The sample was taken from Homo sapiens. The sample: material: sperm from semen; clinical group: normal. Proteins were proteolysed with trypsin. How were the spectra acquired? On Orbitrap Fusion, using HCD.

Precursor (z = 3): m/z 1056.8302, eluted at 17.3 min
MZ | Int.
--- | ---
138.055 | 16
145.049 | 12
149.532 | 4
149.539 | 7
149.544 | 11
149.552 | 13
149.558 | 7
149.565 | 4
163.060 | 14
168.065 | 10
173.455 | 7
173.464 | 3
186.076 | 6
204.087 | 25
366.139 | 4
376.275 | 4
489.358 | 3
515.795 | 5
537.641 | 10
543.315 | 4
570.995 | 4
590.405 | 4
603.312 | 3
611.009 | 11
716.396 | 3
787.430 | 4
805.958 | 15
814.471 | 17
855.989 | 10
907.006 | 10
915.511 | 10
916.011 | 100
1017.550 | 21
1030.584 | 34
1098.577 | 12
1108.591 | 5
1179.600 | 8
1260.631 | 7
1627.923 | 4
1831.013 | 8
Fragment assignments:
y1	376.275
y2	489.358
y3	590.405
b3	603.312
b4	716.396
b5	787.430
oxonium HexNAc fragment	138.055
oxonium HexNAc-2H2O	168.065
oxonium HexNAc-H2O	186.076
oxonium HexNAc	204.087
oxonium HexHexNAc	366.139
Y0^3	543.315
Y1^3	611.009
Y0^2	814.471
Y1^2	916.011
Y2^2	1017.550
Y3^2	1098.577
Y4^2	1179.600
Y5^2	1260.631
Y0	1627.923
Y1	1831.013
Best hit: [+229.1629]-NMQIAN[+1540.5285]HTLK[+229.1629]
Confidence in the match: good, 90%
Lower-ranked matches: none
Calculated mass: 3167.4567 Da
Mass error: +3.8 ppm
Share of listed intensity explained: 59%
Backbone bonds with an ion: 6 of 9
Protein: Angiotensin-converting enzyme (ACE, P12821)
Organism: Homo sapiens
Observed mass: 3167.469 Da